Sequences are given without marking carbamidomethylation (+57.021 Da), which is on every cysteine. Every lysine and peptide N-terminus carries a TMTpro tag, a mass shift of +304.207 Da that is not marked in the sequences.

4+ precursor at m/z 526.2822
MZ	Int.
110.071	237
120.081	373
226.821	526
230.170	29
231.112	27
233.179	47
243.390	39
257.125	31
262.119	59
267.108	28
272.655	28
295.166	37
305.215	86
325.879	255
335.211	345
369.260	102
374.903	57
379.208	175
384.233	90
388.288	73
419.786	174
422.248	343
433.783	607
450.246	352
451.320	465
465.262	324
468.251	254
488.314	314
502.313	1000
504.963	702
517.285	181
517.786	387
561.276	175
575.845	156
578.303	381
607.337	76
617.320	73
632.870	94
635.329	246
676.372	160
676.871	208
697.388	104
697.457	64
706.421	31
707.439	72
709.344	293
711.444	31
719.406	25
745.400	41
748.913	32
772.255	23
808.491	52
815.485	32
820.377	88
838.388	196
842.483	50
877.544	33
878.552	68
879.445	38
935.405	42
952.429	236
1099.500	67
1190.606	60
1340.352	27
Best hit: KEHFNEMQAGFR, confident, 99%
Mods: only the fixed ones; Elemental formula: C81[13C]14H146N22[15N]4O25S; Bond coverage: 9 of 11; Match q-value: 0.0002; From protein: Uncharacterized protein (Bd0334, Q6MQW8); Residues: 302-313; Precursor neutral mass: 2101.100 Da
Explained peaks: 110.071 is imm(H), 120.081 is imm(F), 257.125 is internal QAG, 262.119 is internal FN, 267.108 is internal EH, 305.215 is cleaved tag, 335.211 is b3+++, 369.260 is b1++, 379.208 is y3+, 384.233 is b4+++, 422.248 is b5+++, 433.783 is b2++, 450.246 is y4+, 465.262 is b6+++, 502.313 is b3++, 561.276 is y5-NH3+, 575.845 is b4++, 578.303 is y5+, 632.870 is b5++, 697.388 is b6++, 709.344 is y6+, 820.377 is y7-H2O+, 838.388 is y7+, 935.405 is y8-NH3+, 952.429 is y8+, 1099.500 is y9+

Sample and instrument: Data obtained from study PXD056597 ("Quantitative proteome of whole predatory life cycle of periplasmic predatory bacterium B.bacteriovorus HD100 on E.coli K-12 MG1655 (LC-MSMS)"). Taxonomy: Bdellovibrio bacteriovorus HD100. Recorded for this sample: strain: HD100 and K-12 MG1655; material: cell pellet; genotype: wild type; medium: Ca/HEPES buffer. The proteins had been digested by trypsin. Instrument used: Orbitrap Fusion Lumos.